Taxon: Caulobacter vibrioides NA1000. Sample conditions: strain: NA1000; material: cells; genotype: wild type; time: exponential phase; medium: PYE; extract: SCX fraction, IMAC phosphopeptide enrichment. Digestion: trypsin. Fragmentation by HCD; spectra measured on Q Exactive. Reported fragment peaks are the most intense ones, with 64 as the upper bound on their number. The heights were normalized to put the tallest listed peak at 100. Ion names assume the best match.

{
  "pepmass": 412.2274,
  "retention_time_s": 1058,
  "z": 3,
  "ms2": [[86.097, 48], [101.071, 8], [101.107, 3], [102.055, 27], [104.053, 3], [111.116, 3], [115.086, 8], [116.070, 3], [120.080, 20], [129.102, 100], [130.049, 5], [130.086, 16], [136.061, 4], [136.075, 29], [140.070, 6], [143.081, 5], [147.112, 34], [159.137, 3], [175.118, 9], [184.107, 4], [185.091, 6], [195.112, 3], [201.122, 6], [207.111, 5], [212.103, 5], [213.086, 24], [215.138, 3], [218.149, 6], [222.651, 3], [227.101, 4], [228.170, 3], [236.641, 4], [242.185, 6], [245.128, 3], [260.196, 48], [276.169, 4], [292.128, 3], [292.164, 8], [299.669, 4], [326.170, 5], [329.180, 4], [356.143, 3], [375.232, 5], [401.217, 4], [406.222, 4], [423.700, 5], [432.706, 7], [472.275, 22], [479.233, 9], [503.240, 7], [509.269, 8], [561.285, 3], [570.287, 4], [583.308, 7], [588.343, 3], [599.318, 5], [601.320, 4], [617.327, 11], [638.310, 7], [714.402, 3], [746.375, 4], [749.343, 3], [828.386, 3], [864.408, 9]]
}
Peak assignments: imm(L/I) = 86.10 | a1+ = 101.07 | imm(K) = 101.11 | imm(E) = 102.06 | y1-H2O+ = 129.10 | y1-NH3+ = 130.09 | imm(Y) = 136.08 | y1+ = 147.11 | b2-H2O+ = 212.10 | b2-NH3+ = 213.09 | internal EP = 227.10 | y4++ = 236.64 | y2-H2O+ = 242.19 | y2+ = 260.20 | internal YK = 292.16 | internal PDI = 326.17 | prec-H2O+++ = 406.22 | y4+ = 472.28 | b8-H2O++ = 479.23 | y5-H2O+ = 583.31 | y5+ = 601.32 | b5-NH3+ = 617.33 | y6+ = 714.40 | b6-NH3+ = 746.38
Plausible peptides: {"QTYKIEPDIK": "99%"}
Modifications: none | Elemental formula: C56H91N13O18 | Mass error: -0.1 ppm | Backbone bonds with an ion: 5 of 9 | Source protein: DegP/HtrA-family serine protease (CCNA_02846, A0A0H3CA51) | Position in protein: 449-458 | Organism: Caulobacter vibrioides | Order not fixed by the main ion series: Q1-K4, P7-D8